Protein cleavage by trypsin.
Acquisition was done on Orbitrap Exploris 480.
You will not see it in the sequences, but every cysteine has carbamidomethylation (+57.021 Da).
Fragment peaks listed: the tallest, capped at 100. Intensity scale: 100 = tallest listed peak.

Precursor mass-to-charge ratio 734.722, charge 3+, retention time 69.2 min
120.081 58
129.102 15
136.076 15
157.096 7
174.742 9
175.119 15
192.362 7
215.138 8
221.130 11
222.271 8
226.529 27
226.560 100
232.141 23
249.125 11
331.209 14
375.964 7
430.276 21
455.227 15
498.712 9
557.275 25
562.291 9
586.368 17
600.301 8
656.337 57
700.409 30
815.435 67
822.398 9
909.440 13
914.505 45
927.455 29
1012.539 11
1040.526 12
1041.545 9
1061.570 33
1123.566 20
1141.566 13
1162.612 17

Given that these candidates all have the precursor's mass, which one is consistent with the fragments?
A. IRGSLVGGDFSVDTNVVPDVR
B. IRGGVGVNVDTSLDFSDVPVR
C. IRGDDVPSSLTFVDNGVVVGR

The answer is C. Matched b and y ions by option: 1 for A, 1 for B and 15 for C.

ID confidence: 0.99
Interpreted peaks: 120.081 is imm F, 129.102 is internal GV-CO, 157.096 is internal GV, 175.119 is y1+, 215.138 is internal LT, 221.130 is internal TF-CO, 232.141 is y2+, 249.125 is internal TF, 331.209 is y3+, 430.276 is y4+, 455.227 is b9-H2O++, 557.275 is b5+, 562.291 is b11-H2O++, 586.368 is y6+, 656.337 is b6+, 700.409 is y7+, 815.435 is y8+, 822.398 is b8-H2O+, 909.440 is b9-H2O+, 914.505 is y9+, 927.455 is b9+, 1012.539 is a10+, 1040.526 is b10+, 1061.570 is y10+, 1123.566 is b11-H2O+, 1141.566 is b11+, 1162.612 is y11+